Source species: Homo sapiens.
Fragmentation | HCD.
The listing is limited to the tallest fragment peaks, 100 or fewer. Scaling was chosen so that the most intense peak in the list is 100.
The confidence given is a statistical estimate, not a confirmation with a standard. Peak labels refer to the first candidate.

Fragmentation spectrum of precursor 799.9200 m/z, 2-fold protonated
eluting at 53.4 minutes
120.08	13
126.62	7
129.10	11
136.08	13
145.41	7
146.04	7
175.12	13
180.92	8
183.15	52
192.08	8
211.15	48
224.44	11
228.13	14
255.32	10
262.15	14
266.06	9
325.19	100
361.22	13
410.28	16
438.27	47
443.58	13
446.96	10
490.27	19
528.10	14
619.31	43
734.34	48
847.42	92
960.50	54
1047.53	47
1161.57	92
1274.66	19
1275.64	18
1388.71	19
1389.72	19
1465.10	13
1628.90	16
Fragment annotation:
175.12  y1
183.15  a2
211.15  b2
228.13  LN internal
262.15  y2
325.19  b3
361.22  y3
410.28  a4
438.27  b4
490.27  y4
619.31  y5
734.34  y6
847.42  y7
960.50  y8
1047.53  y9
1161.57  y10
1274.66  y11
1388.71  y12
1389.72  y12 iso1
Likeliest peptide: PLNLNSLLDEEVSR, probability 99%
Modifications: none; Elemental formula: C68H115N19O25; Theoretical neutral mass: 1597.8312 Da; Precursor mass error: -3.6 ppm; Share of listed intensity explained: 80%; Backbone bonds with an ion: 12 of 13; Protein match: 7SK snRNA methylphosphate capping enzyme (MEPCE, Q7L2J0); Residues: 194-207; Protein's organism: Homo sapiens; Order taken from the database: P1-L2